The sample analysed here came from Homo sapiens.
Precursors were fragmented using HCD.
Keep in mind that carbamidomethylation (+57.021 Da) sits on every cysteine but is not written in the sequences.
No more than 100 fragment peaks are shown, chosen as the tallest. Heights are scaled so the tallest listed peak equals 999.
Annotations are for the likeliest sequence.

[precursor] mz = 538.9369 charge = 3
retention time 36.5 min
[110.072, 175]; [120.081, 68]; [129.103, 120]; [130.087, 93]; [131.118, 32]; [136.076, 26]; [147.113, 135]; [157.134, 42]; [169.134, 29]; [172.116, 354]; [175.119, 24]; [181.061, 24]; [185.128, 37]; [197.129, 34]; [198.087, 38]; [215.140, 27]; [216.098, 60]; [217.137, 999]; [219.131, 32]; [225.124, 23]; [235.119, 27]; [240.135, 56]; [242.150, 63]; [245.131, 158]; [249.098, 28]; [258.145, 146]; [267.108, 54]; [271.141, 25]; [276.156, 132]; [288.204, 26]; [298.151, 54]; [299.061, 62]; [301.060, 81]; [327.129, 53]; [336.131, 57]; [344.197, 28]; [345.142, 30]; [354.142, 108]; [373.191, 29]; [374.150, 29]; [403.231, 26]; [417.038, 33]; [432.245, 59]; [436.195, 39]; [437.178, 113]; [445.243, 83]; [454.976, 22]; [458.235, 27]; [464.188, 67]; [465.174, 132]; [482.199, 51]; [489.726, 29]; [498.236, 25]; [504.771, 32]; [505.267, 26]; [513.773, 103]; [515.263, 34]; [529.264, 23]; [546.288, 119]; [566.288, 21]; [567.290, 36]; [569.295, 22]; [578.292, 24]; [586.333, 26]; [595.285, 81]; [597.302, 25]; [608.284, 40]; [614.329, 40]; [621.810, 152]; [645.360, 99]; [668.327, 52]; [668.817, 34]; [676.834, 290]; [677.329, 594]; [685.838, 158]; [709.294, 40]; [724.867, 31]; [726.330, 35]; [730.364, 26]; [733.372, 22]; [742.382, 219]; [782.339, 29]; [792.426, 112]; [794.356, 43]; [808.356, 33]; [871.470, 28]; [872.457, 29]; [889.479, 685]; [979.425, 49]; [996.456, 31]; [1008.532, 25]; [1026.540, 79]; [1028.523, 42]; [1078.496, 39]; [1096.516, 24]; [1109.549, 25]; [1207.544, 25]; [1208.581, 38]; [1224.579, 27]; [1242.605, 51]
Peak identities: 147.113 [y1], 276.156 [y2], 432.245 [y4], 546.288 [y5], 645.360 [y6], 792.426 [y7], 889.479 [y8], 445.243 [y8++], 1026.540 [y9], 513.773 [y9++], 578.292 [y10++], 1242.605 [y11], 621.810 [y11++], 685.838 [y12++], 742.382 [y13++], 245.131 [b2], 373.191 [b3], 726.330 [b6], 129.103 [y1-H2O], 130.087 [y1-NH3], 258.145 [y2-H2O], 529.264 [y5-NH3], 871.470 [y8-H2O], 872.457 [y8-NH3], 1008.532 [y9-H2O], 504.771 [y9-H2O++], 676.834 [y12-H2O++], 677.329 [y12-NH3++], 733.372 [y13-H2O++], 709.294 [b6-NH3], 217.137 [a2], 198.087 [int QS-H2O], 216.098 [int QS], 235.119 [int HP], 242.150 [int LQ], 249.098 [int EH-H2O], 267.108 [int EH], 271.141 [int VNG], 327.129 [int QSE-H2O], 336.131 [int SEH-H2O], 344.197 [int PFV], 345.142 [int QSE], 354.142 [int SEH], 482.199 [int QSEH], 515.263 [int PFVNG], 614.329 [int PFVNGV], 110.072 [imm(H)], 120.081 [imm(F)]
Rank 1: MLQSEHPFVNGVEK
How sure: 99%
Modified residues: none
Mass error: +1.0 ppm
Bonds covered: 12 of 13
Observed mass: 1613.789 Da